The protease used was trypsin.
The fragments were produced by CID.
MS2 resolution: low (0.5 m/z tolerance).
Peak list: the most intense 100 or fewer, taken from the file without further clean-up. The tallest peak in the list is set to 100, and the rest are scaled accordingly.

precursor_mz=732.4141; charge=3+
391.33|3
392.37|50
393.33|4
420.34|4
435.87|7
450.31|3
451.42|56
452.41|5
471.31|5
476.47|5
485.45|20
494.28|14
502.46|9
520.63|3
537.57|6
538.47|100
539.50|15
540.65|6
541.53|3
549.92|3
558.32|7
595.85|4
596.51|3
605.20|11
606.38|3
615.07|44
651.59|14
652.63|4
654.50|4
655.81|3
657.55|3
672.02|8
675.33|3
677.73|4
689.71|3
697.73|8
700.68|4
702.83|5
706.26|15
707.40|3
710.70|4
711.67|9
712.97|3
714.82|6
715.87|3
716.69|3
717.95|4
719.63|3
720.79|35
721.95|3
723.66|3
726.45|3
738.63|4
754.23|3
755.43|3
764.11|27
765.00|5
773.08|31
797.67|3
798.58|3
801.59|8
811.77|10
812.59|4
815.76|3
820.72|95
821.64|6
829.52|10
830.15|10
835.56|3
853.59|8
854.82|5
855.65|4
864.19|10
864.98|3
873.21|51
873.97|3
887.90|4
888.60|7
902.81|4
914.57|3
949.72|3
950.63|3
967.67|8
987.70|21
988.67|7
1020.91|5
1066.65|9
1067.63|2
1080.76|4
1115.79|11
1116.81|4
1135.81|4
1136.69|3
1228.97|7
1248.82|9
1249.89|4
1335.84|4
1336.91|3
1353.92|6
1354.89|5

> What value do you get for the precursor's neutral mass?
It comes to 2194.220 Da, via (m/z − 1.00728) × 3.

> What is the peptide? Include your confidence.
(tmtpro)-SPPSQSVQLNDSLSK(tmtpro)
Confidence: 0.99

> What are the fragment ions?
538.47 is y(2) | 820.72 is b(13)-H2O²⁺ | 451.42 is y(1) | 873.21 is b(14)²⁺ | 392.37 is b(1) | 615.07 is b(9)²⁺ | 720.79 is b(11)-H2O²⁺ | 773.08 is b(12)²⁺ | 764.11 is b(12)-H2O²⁺ | 987.70 is b(7) | 485.45 is b(7)-H2O²⁺ | 539.50 is y(2) M+1 | 651.59 is y(3) | 494.28 is b(7)²⁺ | 1115.79 is b(8) | 605.20 is y(8)²⁺ | 864.19 is b(14)-H2O²⁺ | 829.52 is b(13)²⁺ | 853.59 is y(5) | 967.67 is y(6) | 801.59 is b(5) | 672.02 is b(10)²⁺ | 888.60 is b(6) | 988.67 is b(7) M+1 | 452.41 is y(1) M+1 | 652.63 is y(3) M+1 | 1080.76 is y(7) | 393.33 is b(1) M+1 | 654.50 is y(9)²⁺ | 738.63 is y(4) | 1116.81 is b(8) M+1 | 835.56 is y(5)-H2O